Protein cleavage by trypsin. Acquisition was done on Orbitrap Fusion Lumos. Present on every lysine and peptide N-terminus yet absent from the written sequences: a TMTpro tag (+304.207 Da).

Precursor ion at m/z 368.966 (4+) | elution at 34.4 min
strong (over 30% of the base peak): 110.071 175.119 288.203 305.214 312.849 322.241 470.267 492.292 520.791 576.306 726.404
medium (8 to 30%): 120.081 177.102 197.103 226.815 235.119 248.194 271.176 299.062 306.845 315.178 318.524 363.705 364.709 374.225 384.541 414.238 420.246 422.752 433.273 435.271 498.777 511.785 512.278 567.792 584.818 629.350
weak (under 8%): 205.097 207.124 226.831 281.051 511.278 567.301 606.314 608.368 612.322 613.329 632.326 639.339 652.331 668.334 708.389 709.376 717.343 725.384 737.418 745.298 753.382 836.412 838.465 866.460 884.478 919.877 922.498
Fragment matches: 175.119 is y1, 288.203 is y2, 435.271 is y3, 492.292 is y4, 629.350 is y5, 315.178 is y5(2+), 726.404 is y6, 363.705 is y6(2+), 470.267 is y8(2+), 520.791 is y9(2+), 433.273 is b1, 374.225 is b4(2+), 422.752 is b5(2+), 271.176 is y2-NH3, 612.322 is y5-NH3, 709.376 is y6-NH3, 922.498 is y8-NH3, 511.785 is y9-H2O(2+), 512.278 is y9-NH3(2+), 414.238 is b5-NH3(2+), 511.278 is b7-NH3(2+), 584.818 is b8-NH3(2+), 364.709 is precursor-NH3(4+), 177.102 is internal GF-CO, 205.097 is internal GF, 207.124 is internal PH-CO, 235.119 is internal PH, 110.071 is immonium H, 120.081 is immonium F, 305.214 is intact tag
Candidates: {"QTGRPHGFLR": 0.99}
Molecular formula: C59[13C]7H106N20[15N]2O16; Calculated mass: 1471.8333 Da; Share of listed intensity explained: 67%; Neutral mass: 1471.835 Da